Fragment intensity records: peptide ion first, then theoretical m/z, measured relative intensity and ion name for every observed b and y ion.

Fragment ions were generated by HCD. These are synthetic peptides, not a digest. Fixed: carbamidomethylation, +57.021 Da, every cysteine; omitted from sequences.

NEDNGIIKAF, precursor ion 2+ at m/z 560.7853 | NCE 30
[
Peak: 166.086, Intensity: 55 [y1]
Peak: 237.123, Intensity: 40 [y2]
Peak: 244.093, Intensity: 76 [b2]
Peak: 296.197, Intensity: 1 [y5(2+)]
Peak: 359.120, Intensity: 21 [b3]
Peak: 365.218, Intensity: 100 [y3]
Peak: 442.727, Intensity: 2 [b8(2+)]
Peak: 473.163, Intensity: 6 [b4]
Peak: 478.302, Intensity: 56 [y4]
Peak: 503.764, Intensity: 1 [y9(2+)]
Peak: 530.184, Intensity: 11 [b5]
Peak: 591.386, Intensity: 8 [y5]
Peak: 643.268, Intensity: 12 [b6]
Peak: 648.408, Intensity: 27 [y6]
Peak: 756.352, Intensity: 7 [b7]
Peak: 762.451, Intensity: 25 [y7]
Peak: 877.478, Intensity: 63 [y8]
Peak: 884.447, Intensity: 2 [b8]
Peak: 955.484, Intensity: 8 [b9]
Peak: 1006.520, Intensity: 5 [y9]
]

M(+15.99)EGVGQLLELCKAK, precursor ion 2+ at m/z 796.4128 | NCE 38
[
Peak: 147.113, Intensity: 17 [y1]
Peak: 218.150, Intensity: 18 [y2]
Peak: 277.085, Intensity: 100 [b2]
Peak: 334.107, Intensity: 80 [b3]
Peak: 346.245, Intensity: 23 [y3]
Peak: 433.175, Intensity: 11 [b4]
Peak: 490.197, Intensity: 2 [b5]
Peak: 506.276, Intensity: 52 [y4]
Peak: 580.329, Intensity: 5 [y10(2+)]
Peak: 618.255, Intensity: 2 [b6]
Peak: 619.360, Intensity: 37 [y5]
Peak: 658.374, Intensity: 2 [y12(2+)]
Peak: 748.402, Intensity: 30 [y6]
Peak: 861.486, Intensity: 36 [y7]
Peak: 974.570, Intensity: 26 [y8]
Peak: 1102.629, Intensity: 5 [y9]
Peak: 1159.650, Intensity: 38 [y10]
Peak: 1258.719, Intensity: 6 [y11]
Peak: 1315.740, Intensity: 12 [y12]
]

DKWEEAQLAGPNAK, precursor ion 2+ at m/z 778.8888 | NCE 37
[
Peak: 147.113, Intensity: 10 [y1]
Peak: 218.150, Intensity: 17 [y2]
Peak: 244.129, Intensity: 33 [b2]
Peak: 332.193, Intensity: 7 [y3]
Peak: 429.246, Intensity: 53 [y4]
Peak: 430.208, Intensity: 27 [b3]
Peak: 486.267, Intensity: 100 [y5]
Peak: 557.304, Intensity: 60 [y6]
Peak: 559.251, Intensity: 9 [b4]
Peak: 564.288, Intensity: 1 [y11(2+)]
Peak: 670.388, Intensity: 30 [y7]
Peak: 688.294, Intensity: 4 [b5]
Peak: 721.375, Intensity: 2 [y13(2+)]
Peak: 759.331, Intensity: 4 [b6]
Peak: 798.447, Intensity: 8 [y8]
Peak: 869.484, Intensity: 21 [y9]
Peak: 887.389, Intensity: 3 [b7]
Peak: 998.527, Intensity: 19 [y10]
Peak: 1000.473, Intensity: 2 [b8]
Peak: 1071.510, Intensity: 1 [b9]
Peak: 1127.569, Intensity: 18 [y11]
Peak: 1313.648, Intensity: 9 [y12]
]